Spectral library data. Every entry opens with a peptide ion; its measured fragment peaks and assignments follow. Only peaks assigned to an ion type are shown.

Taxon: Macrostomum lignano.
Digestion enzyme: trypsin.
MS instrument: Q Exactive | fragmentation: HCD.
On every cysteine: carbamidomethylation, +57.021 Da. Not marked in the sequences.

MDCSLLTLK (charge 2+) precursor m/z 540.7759
m/z 104.053, Int. 100 "immonium M"
m/z 129.102, Int. 21 "y1-H2O"
m/z 130.086, Int. 7 "y1-NH3"
m/z 133.043, Int. 31 "immonium C(cam)"
m/z 147.113, Int. 32 "y1"
m/z 201.123, Int. 7 "int(SL)"
m/z 219.080, Int. 24 "a2"
m/z 247.075, Int. 23 "b2"
m/z 260.196, Int. 9 "y2"
m/z 276.064, Int. 9 "int(DC)"
m/z 361.245, Int. 38 "y3"
m/z 474.330, Int. 27 "y4"
m/z 587.414, Int. 7 "y5"
m/z 674.441, Int. 15 "y6"
m/z 834.475, Int. 23 "y7"
m/z 949.498, Int. 30 "y8"
Estimated confidence: 99%

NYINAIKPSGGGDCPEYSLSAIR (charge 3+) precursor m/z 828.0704
m/z 133.043, Int. 12 "immonium C(cam)"
m/z 136.076, Int. 39 "immonium Y"
m/z 158.092, Int. 6 "y1-NH3"
m/z 175.119, Int. 17 "y1"
m/z 186.087, Int. 16 "int(NA)"
m/z 199.108, Int. 9 "int(PE-CO)"
m/z 227.102, Int. 18 "int(PE)"
m/z 228.134, Int. 12 "int(IN)"
m/z 242.186, Int. 6 "int(IK)"
m/z 250.118, Int. 100 "a2"
m/z 278.113, Int. 44 "b2"
m/z 299.171, Int. 44 "int(INA)"
m/z 373.187, Int. 5 "b3-H2O"
m/z 391.197, Int. 26 "b3"
m/z 446.271, Int. 12 "y4"
m/z 518.276, Int. 16 "y9++"
m/z 559.251, Int. 5 "b5-NH3"
m/z 559.355, Int. 9 "y5"
m/z 576.277, Int. 12 "b5"
m/z 646.388, Int. 26 "y6"
m/z 809.451, Int. 33 "y7"
m/z 833.380, Int. 15 "y16++"
m/z 897.428, Int. 14 "y17++"
m/z 938.493, Int. 12 "y8"
m/z 1035.546, Int. 50 "y9"
m/z 1046.507, Int. 6 "y20++"
m/z 1195.577, Int. 10 "y10"
m/z 1665.753, Int. 28 "y16"
Estimated confidence: 99%

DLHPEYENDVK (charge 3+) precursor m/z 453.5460
m/z 102.056, Int. 37 "immonium E"
m/z 110.072, Int. 64 "immonium H"
m/z 129.102, Int. 48 "y1-H2O"
m/z 130.086, Int. 29 "y1-NH3"
m/z 136.076, Int. 100 "immonium Y"
m/z 147.113, Int. 56 "y1"
m/z 201.124, Int. 30 "a2"
m/z 227.103, Int. 10 "int(PE)"
m/z 230.077, Int. 10 "int(ND)"
m/z 235.119, Int. 18 "int(HP)"
m/z 246.181, Int. 38 "y2"
m/z 251.150, Int. 12 "int(LH)"
m/z 348.166, Int. 9 "b3-H2O"
m/z 366.177, Int. 45 "b3"
m/z 475.252, Int. 22 "y4"
m/z 586.283, Int. 12 "y5-H2O"
m/z 592.272, Int. 27 "b5"
m/z 604.293, Int. 9 "y5"
Estimated confidence: 99%